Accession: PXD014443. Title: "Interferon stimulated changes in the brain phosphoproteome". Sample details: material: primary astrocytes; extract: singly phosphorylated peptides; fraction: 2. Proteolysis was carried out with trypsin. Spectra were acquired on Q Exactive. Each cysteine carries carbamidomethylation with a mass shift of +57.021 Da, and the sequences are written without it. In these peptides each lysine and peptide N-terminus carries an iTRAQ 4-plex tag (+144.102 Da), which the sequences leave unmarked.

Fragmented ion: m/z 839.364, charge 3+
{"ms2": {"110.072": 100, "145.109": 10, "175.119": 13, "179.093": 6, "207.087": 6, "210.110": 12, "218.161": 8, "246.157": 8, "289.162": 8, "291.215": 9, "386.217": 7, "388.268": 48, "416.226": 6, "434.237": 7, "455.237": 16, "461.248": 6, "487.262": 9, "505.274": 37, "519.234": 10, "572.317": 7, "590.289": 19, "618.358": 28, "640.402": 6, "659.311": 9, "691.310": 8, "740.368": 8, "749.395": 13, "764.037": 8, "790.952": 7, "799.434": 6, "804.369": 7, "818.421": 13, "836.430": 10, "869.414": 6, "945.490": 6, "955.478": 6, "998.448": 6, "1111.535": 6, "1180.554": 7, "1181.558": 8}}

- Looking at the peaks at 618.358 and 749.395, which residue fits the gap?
  It works out to 131.037, which fits methionine (M) (residue mass 131.040).

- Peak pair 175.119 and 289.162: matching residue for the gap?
  Measured gap 114.043 versus residue mass 114.043: a match to asparagine (N).

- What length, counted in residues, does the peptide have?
  Its length is 20 residues.

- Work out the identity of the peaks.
  175.119 = y1 +R, 289.162 = y2 +N, 246.157 = b1 +T, 434.237 = b3 +ST, 505.274 = b4 +A, 618.358 = b5 +I, 749.395 = b6 +M, 836.430 = b7 +S, 519.234 = y4-CH4SO, 804.369 = y7-CH4SO, 416.226 = b3-H2O, 487.262 = b4-H2O, 818.421 = b7-H2O, 955.478 = b8-H2O, 590.289 = b10-H3PO4 2+, 218.161 = a1, 110.072 = H immonium, 145.109 = tag ion

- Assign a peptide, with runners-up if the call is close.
  TSTAIMSHHS(+79.97)LEEGLDM(+15.99)M(+15.99)NR (0.90); else TSTAIMS(+79.97)HHSLEEGLDM(+15.99)M(+15.99)NR (0.10)
Positional isomers that this scan does not fully resolve.